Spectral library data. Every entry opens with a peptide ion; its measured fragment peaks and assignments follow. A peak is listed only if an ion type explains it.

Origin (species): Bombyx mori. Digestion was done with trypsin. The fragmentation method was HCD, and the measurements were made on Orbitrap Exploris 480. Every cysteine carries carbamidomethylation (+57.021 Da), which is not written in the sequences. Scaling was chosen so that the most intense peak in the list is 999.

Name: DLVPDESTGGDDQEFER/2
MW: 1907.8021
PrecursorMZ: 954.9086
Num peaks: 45
158.094 14 y1-NH3
169.134 18 internal VP-CO
175.119 155 y1
185.092 107 internal PD-CO
197.129 17 internal VP
201.124 660 a2
213.088 331 internal PD
217.082 22 internal ES
229.119 811 b2
245.077 33 internal DE
304.162 59 y2
324.119 14 internal PDE-H2O
328.188 82 b3
332.110 41 internal DES
342.131 356 internal PDE
429.163 128 internal PDES
434.201 15 y3-NH3
451.231 104 y3
530.211 38 internal PDEST
577.244 17 y10²⁺
580.273 64 y4
691.310 32 y5-NH3
708.334 231 y5
756.346 16 b7
782.315 125 y14-H2O²⁺
791.320 663 y14²⁺
823.361 177 y6
840.857 60 y15²⁺
841.366 114 y15²⁺+i
938.389 84 y7
995.410 157 y8
1035.397 13 y9-NH3
1052.431 495 y9
1135.464 23 y10-H2O
1153.479 340 y10
1222.495 30 y11-H2O
1240.512 390 y11
1351.553 57 y12-H2O
1352.535 30 y12-NH3
1369.556 272 y12
1466.575 15 y13-H2O
1467.561 17 y13-NH3
1484.584 206 y13
1563.628 51 y14-H2O
1581.636 999 y14
ID confidence: 99%